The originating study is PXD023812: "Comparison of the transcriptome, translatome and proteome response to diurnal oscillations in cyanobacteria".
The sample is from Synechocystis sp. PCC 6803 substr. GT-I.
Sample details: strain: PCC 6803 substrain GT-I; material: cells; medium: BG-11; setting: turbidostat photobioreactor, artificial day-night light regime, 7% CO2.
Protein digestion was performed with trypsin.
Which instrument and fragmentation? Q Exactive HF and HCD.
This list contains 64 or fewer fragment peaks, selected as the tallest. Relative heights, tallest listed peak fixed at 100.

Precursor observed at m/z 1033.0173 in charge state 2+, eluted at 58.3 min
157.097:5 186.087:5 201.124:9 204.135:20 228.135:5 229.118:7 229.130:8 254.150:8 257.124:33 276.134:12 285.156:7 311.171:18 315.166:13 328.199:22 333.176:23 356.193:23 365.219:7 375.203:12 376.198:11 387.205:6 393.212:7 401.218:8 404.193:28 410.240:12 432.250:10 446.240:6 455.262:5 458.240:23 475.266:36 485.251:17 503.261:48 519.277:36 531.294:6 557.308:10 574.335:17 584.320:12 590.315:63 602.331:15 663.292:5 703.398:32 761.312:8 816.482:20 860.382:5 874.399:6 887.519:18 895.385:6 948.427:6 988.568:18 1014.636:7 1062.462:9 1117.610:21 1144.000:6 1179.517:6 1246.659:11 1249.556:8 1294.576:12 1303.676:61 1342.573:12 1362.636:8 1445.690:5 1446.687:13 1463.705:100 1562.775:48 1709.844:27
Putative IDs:
  VGAGAFVC[Carbamidomethyl]GEETALIASVEGK (prob. 99%)
Elemental formula: C89H145N23O31S
Monoisotopic mass: 2064.0198 Da
Share of listed intensity explained: 77%
Cleavages seen: 18 of 20
What each peak is:
1463.705	y14
590.315	y6
1303.676	y13
1562.775	y15
503.261	b6
475.266	a6
519.277	y5
257.124	internal GAGA
703.398	y7
1709.844	y16
333.176	y3
356.193	b5
328.199	a5
1117.610	y11
816.482	y8
204.135	y2
887.519	y9
988.568	y10
574.335	a7
485.251	b6-H2O
602.331	b7
1446.687	y14-NH3
315.166	y3-H2O
375.203	internal GAFV
584.320	b7-H2O
276.134	internal GAF
1246.659	y12
432.250	y4
201.124	internal VE-CO
1362.636	b14
1249.556	b13
229.118	internal VE
285.156	b4
948.427	b10
1445.690	y14-H2O
186.087	internal GAG
157.097	b2
228.135	b3